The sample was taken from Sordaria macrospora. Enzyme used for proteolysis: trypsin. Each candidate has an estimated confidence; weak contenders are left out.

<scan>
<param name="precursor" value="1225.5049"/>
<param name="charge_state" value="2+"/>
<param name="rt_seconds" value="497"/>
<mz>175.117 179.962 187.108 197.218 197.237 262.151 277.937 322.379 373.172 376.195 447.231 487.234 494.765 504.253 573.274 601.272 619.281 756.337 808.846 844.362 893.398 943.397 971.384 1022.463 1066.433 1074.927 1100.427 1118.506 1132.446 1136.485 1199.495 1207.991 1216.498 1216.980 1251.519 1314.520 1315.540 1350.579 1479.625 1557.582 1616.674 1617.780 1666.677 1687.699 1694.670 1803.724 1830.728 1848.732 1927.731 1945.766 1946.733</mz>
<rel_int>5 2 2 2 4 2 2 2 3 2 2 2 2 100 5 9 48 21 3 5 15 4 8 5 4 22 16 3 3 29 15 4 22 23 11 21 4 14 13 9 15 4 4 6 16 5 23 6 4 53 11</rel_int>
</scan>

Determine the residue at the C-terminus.
R, arginine.

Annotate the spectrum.
175.117 (y1); 187.108 (b2); 262.151 (y2); 373.172 (b4); 376.195 (y3); 447.231 (y4); 487.234 (y5-NH3); 504.253 (y5); 601.272 (y6-H2O); 619.281 (y6); 756.337 (y7); 808.846 (y14++); 844.362 (y15++); 893.398 (y8); 943.397 (a9); 971.384 (b9); 1066.433 (y19-NH3++); 1074.927 (y19++); 1100.427 (b10); 1132.446 (y20++); 1136.485 (y10); 1199.495 (b11); 1216.498 (precursor-H2O++); 1216.980 (precursor-NH3++); 1251.519 (y11); 1314.520 (b12); 1350.579 (y12); 1479.625 (y13); 1557.582 (b14); 1616.674 (y14); 1666.677 (a15); 1687.699 (y15); 1694.670 (b15); 1946.733 (b17)

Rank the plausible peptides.
SVDAC[+57.0215]TEAHEVDNEHHN[+0.9840]GANSR (prob. 0.99)